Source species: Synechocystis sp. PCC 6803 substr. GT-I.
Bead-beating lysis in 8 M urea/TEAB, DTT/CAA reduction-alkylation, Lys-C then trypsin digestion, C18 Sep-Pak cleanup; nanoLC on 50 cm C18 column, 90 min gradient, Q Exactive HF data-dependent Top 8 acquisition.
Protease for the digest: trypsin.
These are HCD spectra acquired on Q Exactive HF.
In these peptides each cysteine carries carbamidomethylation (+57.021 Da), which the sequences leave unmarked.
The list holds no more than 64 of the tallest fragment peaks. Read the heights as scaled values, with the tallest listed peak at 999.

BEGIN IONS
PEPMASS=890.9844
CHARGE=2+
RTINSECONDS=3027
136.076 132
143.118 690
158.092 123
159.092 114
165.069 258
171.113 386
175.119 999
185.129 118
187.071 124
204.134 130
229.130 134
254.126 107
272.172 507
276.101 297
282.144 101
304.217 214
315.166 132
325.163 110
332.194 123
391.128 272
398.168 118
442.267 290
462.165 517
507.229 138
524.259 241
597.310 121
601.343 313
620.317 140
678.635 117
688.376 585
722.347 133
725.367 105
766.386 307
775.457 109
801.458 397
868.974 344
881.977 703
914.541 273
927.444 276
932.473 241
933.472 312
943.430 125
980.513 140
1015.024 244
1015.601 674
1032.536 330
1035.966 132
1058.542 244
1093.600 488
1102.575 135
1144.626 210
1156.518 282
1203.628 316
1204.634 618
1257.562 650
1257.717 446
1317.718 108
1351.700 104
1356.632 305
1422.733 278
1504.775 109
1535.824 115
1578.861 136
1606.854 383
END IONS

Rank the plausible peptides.
(pyro)-QAAGGRLETLISGGGALAR [99%]

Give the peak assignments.
* 158.092 = y1-NH3
* 175.119 = y1
* 185.129 = AL internal
* 229.130 = y2-NH3
* 315.166 = ISGG internal
* 507.229 = b6-NH3
* 524.259 = b6
* 601.343 = y7
* 620.317 = b7-NH3
* 688.376 = y8
* 766.386 = b8
* 801.458 = y9
* 881.977 = precursor-H2O^2
* 914.541 = y10
* 980.513 = b10
* 1015.601 = y11
* 1093.600 = b11
* 1144.626 = y12
* 1257.717 = y13
* 1351.700 = b15
* 1422.733 = b16
* 1535.824 = b17
* 1578.861 = a18
* 1606.854 = b18

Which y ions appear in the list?
y1, y7, y8, y9, y10, y11, y12 and y13.

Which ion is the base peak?
Peak at m/z 175.119, assigned y1: the last residue (R), charge 1+.

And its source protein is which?
Long-chain-fatty-acid CoA ligase (slr1609, P73004), residues 415 to 433.

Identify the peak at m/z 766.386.
That's b8 at m/z 766.386, in other words the first 8 residues (QAAGGRLE), charge 1+.